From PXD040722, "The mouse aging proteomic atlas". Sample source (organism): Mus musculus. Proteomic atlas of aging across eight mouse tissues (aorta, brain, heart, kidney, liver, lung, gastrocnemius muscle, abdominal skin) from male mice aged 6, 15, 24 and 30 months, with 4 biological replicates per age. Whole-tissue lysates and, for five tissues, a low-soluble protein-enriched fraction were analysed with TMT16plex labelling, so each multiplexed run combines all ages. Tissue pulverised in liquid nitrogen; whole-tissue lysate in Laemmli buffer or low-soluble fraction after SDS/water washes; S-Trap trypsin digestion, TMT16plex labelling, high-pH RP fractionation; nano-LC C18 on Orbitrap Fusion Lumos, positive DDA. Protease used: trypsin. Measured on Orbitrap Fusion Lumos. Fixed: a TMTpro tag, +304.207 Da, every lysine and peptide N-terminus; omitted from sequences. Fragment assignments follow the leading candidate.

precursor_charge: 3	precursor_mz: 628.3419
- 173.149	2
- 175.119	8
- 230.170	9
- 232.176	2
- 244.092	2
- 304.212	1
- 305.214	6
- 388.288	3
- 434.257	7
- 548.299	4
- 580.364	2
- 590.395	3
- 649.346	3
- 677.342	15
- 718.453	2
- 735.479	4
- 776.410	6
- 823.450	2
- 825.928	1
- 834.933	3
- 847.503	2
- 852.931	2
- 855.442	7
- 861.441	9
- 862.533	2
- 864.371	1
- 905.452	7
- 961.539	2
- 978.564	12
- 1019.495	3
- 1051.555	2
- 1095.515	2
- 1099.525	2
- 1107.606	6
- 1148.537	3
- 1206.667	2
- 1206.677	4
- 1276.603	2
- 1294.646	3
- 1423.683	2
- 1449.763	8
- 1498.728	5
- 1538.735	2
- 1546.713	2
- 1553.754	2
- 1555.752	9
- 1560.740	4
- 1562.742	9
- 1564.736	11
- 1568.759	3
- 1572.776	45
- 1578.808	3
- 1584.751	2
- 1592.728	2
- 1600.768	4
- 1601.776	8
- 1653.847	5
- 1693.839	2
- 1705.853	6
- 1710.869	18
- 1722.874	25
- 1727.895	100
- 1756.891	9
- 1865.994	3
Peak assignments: 175.119 [y1], 304.212 [y2^2+], 305.214 [intact tag], 434.257 [b1], 548.299 [b2], 590.395 [y2-NH3], 649.346 [a3], 677.342 [b3], 718.453 [y3-NH3], 735.479 [y3], 776.410 [b4], 905.452 [b5], 961.539 [y5-NH3], 978.564 [y5], 1019.495 [b6], 1107.606 [y6], 1148.537 [b7], 1206.677 [y7], 1276.603 [b8], 1449.763 [y9]
Candidate peptides:
- ENEVENEQKR, almost certain, 99%
Modified residues: only the fixed ones
Formula: C66[13C]14H133N19[15N]4O28
Precursor error: -0.1 ppm
Explained intensity: 24%
Precursor neutral mass: 1882.004 Da
Specificity: one end was not made by the enzyme
Residues the ladder does not order: none